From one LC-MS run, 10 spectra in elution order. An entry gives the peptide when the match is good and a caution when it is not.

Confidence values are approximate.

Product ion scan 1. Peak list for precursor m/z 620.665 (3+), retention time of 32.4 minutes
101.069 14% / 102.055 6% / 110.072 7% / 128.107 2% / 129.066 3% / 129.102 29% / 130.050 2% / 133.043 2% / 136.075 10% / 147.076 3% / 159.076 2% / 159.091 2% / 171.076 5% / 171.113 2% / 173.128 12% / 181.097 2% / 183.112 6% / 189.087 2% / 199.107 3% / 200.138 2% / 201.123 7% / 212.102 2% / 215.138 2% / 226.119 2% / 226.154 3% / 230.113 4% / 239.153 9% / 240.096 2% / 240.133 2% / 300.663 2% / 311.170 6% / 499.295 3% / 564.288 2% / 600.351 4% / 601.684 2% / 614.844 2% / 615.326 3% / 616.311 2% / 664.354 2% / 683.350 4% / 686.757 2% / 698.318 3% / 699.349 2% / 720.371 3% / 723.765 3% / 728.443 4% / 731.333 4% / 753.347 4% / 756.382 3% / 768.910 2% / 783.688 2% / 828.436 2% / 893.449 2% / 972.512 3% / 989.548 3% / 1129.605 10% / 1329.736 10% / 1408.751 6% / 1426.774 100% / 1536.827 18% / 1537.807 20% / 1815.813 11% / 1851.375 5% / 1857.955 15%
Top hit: no confident match

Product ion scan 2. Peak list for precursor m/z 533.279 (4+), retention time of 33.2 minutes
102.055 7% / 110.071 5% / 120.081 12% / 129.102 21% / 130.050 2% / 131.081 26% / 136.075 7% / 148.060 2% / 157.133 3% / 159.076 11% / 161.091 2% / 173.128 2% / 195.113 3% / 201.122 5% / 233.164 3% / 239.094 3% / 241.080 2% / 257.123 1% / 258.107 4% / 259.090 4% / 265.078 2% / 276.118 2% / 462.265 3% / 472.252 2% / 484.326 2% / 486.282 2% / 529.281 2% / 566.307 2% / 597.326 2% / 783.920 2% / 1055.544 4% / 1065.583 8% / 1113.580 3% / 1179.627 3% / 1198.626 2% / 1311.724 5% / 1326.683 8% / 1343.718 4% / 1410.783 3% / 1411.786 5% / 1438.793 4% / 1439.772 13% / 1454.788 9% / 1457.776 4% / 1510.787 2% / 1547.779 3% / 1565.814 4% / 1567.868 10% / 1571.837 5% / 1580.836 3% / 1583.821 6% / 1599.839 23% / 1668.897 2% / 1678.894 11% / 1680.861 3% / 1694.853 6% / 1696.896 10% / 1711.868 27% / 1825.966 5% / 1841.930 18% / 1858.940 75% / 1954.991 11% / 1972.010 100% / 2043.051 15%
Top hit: unassigned

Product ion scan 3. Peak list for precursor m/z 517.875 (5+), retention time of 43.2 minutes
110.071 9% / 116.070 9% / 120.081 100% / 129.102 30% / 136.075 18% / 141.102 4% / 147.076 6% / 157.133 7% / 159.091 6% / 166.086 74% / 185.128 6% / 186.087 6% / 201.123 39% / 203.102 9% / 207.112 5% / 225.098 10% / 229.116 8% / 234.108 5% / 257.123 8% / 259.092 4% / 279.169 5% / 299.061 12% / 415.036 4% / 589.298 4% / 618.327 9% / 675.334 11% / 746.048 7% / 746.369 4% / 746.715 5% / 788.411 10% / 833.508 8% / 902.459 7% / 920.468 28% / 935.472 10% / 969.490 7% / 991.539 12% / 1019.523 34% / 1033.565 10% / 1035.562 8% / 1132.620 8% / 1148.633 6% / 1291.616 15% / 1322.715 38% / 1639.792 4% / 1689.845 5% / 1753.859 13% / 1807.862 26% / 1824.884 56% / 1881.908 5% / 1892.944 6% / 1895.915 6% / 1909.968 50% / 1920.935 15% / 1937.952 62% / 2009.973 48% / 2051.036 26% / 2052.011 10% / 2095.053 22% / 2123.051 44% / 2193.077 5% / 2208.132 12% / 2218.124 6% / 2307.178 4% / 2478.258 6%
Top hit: SHQKRAPSFHDKYGNAILAGGAIF
Estimated confidence: 90%
From protein: Cytochrome c oxidase subunit 7B, mitochondrial (Cox7b, P56393)
Position in protein: 25-48
Marked peaks:
- y1, 166.086
- y2, 279.169
- b2, 225.098
- b11, 1291.616
- b14, 1639.792
- b15, 1753.859
- b16, 1824.884
- b17, 1937.952
- b17++, 969.490
- b18, 2051.036
- b21+++, 746.048
- b22, 2307.178
- b7-NH3, 788.411
- b16-NH3, 1807.862
- b17-NH3, 1920.935
- b21-H2O, 2218.124
- a17, 1909.968
- internal AI-CO, 157.133
- internal AI, 185.128
- internal NA, 186.087
- internal AGGA, 257.123
- imm(H), 110.071
- imm(F), 120.081
- imm(Y), 136.075

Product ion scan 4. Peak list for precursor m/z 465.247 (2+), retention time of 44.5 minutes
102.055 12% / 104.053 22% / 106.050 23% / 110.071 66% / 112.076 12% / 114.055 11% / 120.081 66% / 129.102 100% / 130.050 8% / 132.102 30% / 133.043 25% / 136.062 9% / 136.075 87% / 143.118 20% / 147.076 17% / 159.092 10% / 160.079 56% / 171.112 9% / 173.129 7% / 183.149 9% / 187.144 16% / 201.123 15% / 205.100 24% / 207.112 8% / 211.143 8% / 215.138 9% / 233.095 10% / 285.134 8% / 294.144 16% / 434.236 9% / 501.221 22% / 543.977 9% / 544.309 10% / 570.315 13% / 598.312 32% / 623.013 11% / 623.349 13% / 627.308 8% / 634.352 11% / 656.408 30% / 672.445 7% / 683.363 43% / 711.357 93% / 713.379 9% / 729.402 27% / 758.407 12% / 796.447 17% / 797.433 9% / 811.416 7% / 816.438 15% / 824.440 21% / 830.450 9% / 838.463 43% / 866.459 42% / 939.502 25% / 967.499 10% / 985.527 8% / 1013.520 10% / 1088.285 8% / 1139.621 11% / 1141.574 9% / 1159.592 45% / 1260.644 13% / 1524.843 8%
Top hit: (ac)-AC(cam)ARPLIS
Estimated confidence: 90%
From protein: Large ribosomal subunit protein uL4 (Rpl4, Q9D8E6)
Position in protein: 2-9
Marked peaks:
- y1, 106.050
- y6, 656.408
- y7, 816.438
- b1, 114.055
- b4, 501.221
- b6, 711.357
- b7, 824.440
- y2-H2O, 201.123
- a6, 683.363
- a7, 796.447
- imm(C(cam)), 133.043

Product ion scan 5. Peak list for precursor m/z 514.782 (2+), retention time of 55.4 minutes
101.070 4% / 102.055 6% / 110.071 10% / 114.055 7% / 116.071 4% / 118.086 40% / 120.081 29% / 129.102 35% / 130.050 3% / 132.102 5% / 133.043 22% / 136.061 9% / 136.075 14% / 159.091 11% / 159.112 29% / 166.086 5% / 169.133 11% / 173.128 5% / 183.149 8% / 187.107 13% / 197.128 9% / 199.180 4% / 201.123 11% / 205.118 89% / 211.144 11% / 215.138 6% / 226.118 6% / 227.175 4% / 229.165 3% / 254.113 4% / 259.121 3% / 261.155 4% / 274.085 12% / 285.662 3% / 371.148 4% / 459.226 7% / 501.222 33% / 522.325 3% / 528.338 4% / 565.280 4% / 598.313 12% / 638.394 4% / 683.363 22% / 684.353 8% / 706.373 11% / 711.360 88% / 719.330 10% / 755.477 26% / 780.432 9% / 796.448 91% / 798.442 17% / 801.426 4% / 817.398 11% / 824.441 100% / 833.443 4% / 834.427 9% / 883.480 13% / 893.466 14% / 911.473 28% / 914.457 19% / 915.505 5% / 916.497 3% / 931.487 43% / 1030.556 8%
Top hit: (ac)-AC(cam)ARPLISV
Estimated confidence: 95%
From protein: Large ribosomal subunit protein uL4 (Rpl4, Q9D8E6)
Position in protein: 2-10
Marked peaks:
- y1, 118.086
- y2, 205.118
- y5, 528.338
- y7, 755.477
- y8, 915.505
- b1, 114.055
- b2, 274.085
- b4, 501.222
- b6, 711.360
- b7, 824.441
- b8, 911.473
- y2-H2O, 187.107
- b8-H2O, 893.466
- a6, 683.363
- a7, 796.448
- a8, 883.480
- internal IS-CO, 173.128
- internal PL-CO, 183.149
- internal LI-CO, 199.180
- internal IS, 201.123
- internal PL, 211.144
- internal LI, 227.175
- imm(C(cam)), 133.043

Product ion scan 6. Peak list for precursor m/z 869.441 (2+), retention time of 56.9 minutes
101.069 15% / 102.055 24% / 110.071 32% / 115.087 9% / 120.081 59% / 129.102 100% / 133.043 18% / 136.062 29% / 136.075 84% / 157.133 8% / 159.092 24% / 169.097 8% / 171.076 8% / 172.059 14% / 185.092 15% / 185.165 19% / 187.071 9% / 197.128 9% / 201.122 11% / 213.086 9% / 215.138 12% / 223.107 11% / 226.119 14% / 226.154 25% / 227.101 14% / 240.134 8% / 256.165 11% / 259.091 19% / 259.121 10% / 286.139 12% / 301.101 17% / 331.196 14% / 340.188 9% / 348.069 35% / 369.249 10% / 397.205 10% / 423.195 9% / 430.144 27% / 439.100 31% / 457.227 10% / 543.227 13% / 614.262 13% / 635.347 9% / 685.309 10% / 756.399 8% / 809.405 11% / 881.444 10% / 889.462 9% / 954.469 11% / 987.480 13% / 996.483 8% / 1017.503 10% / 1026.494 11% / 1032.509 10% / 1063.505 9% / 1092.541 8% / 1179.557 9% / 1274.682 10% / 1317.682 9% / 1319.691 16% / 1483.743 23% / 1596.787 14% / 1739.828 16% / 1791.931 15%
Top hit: unassigned

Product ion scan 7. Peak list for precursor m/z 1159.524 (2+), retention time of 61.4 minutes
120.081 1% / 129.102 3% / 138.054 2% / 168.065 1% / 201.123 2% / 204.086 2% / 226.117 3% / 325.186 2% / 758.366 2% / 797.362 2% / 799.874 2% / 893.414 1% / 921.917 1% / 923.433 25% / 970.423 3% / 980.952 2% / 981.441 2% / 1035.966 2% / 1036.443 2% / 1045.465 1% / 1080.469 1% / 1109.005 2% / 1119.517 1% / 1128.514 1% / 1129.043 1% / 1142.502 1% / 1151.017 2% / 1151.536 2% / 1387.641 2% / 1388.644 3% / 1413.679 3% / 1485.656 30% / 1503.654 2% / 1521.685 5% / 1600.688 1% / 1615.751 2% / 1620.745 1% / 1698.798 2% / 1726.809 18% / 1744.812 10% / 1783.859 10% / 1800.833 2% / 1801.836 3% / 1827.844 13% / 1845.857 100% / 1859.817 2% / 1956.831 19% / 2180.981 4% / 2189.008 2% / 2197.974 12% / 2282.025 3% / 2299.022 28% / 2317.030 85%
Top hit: no reliable match

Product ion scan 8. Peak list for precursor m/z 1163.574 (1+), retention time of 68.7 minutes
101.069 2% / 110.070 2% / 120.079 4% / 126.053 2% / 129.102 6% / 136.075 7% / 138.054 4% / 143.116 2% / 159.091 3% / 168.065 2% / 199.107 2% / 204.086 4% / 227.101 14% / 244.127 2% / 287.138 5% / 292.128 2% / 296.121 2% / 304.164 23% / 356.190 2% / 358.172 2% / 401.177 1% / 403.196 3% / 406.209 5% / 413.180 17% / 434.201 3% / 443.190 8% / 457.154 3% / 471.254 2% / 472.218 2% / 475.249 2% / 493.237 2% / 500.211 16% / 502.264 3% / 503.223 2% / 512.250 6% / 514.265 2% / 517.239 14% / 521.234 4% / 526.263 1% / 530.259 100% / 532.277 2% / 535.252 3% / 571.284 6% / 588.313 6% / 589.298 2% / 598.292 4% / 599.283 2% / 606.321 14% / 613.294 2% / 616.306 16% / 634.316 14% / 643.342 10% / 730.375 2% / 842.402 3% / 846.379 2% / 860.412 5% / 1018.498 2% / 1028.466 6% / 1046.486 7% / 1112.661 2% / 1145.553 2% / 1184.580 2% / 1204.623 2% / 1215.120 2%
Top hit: GYGGVSLPEWV
Estimated confidence: 95%
From protein: Alpha-lactalbumin (LALBA, P00711)
Position in protein: 36-46
Marked peaks:
- y2, 304.164
- y4, 530.259
- y5, 643.342
- y6, 730.375
- b5, 434.201
- b6, 521.234
- b7, 634.316
- b9, 860.412
- b10, 1046.486
- y4-H2O, 512.250
- b6-H2O, 503.223
- b7-H2O, 616.306
- b9-H2O, 842.402
- a5, 406.209
- a6, 493.237
- a7, 606.321
- a10, 1018.498
- precursor-H2O, 1145.553
- internal PE-CO, 199.107
- internal PE, 227.101
- internal GVS, 244.127
- internal PEW, 413.180
- internal LPEW, 526.263
- imm(Y), 136.075
- imm(W), 159.091

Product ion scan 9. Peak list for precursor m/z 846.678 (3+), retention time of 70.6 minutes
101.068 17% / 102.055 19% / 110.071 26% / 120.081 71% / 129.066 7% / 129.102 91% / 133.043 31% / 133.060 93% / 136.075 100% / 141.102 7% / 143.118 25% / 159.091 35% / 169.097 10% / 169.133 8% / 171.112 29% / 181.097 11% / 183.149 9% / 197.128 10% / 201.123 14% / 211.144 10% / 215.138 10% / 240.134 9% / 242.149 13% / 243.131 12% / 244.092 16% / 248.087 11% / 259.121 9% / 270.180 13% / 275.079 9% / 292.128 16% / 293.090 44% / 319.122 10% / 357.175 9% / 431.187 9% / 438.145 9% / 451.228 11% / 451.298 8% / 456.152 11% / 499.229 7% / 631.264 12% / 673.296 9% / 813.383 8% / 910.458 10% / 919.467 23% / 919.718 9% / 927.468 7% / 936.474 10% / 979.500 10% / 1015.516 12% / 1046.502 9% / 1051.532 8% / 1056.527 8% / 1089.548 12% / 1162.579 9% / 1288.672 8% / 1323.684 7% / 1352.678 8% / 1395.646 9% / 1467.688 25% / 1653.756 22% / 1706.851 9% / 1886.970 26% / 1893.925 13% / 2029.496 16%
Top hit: unassigned

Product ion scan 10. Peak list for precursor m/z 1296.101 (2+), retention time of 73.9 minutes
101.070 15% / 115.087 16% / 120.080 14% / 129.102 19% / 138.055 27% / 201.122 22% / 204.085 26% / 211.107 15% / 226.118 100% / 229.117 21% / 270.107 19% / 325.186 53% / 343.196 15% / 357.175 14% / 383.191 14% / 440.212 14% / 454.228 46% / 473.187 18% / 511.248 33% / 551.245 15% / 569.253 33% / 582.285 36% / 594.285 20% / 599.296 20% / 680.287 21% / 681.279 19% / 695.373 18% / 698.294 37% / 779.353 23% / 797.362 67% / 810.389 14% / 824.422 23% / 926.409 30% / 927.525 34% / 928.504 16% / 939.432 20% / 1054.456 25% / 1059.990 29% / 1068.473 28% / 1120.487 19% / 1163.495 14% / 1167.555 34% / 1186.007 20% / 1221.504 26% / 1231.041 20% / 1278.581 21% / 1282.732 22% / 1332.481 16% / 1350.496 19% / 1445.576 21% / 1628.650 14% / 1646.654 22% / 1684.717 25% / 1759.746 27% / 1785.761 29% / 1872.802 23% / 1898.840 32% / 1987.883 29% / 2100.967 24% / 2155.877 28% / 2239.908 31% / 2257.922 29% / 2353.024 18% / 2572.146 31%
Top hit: unidentified

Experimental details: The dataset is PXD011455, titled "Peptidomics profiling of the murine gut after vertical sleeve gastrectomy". Source organism: Mus musculus. Sample details: extract: 80% acetonitrile supernatant, HLB solid phase extraction, reduced and alkylated peptides. The samples were not digested with a protease. The measurements were made on Q Exactive.